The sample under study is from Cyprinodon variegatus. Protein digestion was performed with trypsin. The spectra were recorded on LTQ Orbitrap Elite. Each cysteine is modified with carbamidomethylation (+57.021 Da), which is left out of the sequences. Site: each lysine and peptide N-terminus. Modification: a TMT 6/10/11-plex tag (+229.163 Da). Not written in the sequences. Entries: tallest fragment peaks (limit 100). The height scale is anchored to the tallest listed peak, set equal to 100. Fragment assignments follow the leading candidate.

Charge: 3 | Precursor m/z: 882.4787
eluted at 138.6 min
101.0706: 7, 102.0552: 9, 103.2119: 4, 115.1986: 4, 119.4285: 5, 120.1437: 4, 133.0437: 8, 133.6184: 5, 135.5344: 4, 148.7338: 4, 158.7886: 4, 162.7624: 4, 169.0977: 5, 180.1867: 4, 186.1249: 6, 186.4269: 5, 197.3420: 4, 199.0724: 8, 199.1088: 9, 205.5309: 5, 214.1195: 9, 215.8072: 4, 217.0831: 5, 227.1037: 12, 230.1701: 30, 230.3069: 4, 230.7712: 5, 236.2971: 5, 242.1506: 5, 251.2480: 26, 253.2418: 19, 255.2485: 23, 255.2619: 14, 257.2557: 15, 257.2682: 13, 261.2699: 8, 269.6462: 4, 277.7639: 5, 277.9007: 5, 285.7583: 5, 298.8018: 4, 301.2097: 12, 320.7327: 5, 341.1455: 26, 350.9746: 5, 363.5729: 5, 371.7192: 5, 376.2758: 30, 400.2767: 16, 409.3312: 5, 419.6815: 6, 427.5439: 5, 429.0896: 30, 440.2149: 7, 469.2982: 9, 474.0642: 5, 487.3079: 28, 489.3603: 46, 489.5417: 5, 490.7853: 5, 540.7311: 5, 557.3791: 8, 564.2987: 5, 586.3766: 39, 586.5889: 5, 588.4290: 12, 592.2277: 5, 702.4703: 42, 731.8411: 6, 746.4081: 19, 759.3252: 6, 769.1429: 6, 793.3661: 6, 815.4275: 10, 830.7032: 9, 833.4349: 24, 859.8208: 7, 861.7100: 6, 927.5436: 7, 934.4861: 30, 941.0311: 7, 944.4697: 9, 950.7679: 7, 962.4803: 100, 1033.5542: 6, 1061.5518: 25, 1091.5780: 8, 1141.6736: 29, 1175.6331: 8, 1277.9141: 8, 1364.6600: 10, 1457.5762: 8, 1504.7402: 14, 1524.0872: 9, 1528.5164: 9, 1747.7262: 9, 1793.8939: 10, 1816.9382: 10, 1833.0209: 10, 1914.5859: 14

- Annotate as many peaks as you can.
  m/z 376.2758: y1 +K
m/z 489.3603: y2 +L
m/z 588.4290: y3 +V
m/z 702.4703: y4 +N
m/z 1141.6736: y8
m/z 301.2097: b1 +A
m/z 400.2767: b2 +V
m/z 487.3079: b3 +S
m/z 586.3766: b4 +V
m/z 746.4081: b5 +C
m/z 833.4349: b6 +S
m/z 962.4803: b7 +E
m/z 1061.5518: b8 +V
m/z 1504.7402: b12
m/z 469.2982: b3-H2O
m/z 815.4275: b6-H2O
m/z 944.4697: b7-H2O
m/z 934.4861: a7
m/z 1033.5542: a8
m/z 186.1249: internal-NV-CO
m/z 199.0724: internal-SE-H2O
m/z 199.1088: internal-PE-CO
m/z 214.1195: internal-NV
m/z 217.0831: internal-SE
m/z 227.1037: internal-PE
m/z 242.1506: internal-LQ
m/z 341.1455: internal-PEN
m/z 440.2149: internal-PENV
m/z 101.0706: Imm-Q
m/z 102.0552: Imm-E
m/z 133.0437: Imm-C(cam)
m/z 230.1701: cleaved tag

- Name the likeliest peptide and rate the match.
  AVSVCSEVLQSDPENVNVLK
How sure: confident, 99%
Close rivals: -

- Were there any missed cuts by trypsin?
  There are none.

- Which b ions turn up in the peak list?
  b1, b2, b3, b4, b5, b6, b7, b8 and b12.

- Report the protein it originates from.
  DnaJ homolog subfamily C member 3 (A0A3Q2DER9), residues 285 to 304 (not unique: other genes encoding it, 1).